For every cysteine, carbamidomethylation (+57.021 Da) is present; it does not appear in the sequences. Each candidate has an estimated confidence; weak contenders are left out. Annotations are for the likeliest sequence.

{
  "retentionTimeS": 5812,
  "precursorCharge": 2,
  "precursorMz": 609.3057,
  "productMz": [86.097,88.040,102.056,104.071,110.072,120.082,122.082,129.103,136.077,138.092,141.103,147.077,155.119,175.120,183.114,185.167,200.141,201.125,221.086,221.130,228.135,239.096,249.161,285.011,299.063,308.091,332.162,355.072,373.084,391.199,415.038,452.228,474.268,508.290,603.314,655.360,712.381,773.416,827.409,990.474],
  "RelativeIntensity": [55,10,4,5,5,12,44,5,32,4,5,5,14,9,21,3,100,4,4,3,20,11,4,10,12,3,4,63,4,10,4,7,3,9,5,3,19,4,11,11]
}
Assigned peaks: {"imm L/I": 86.097, "imm D": 88.040, "imm F": 120.082, "imm Y": 136.077, "y1": 175.120, "a2": 200.141, "b2": 228.135, "b3": 391.199, "y4": 508.290, "y5": 655.360, "y6": 712.381, "y7": 827.409, "y8": 990.474}
Best match: NLYDGFGYLR
Probability: 99%
Could also be: -
Chemical formula: C57H80N14O16
Monoisotopic mass: 1216.5877 Da
Backbone bonds with an ion: 6 of 9
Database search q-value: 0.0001
Precursor neutral mass: 1216.597 Da
Residues whose order the peaks leave open: N1-L2, G7-L9

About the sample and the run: The study's record names Ixodes scapularis and Oryctolagus cuniculus. Conditions of this sample: extract: urea protein extract, trypsin digest. Cleaved with trypsin. Measurements were performed with Q Exactive HF as the instrument.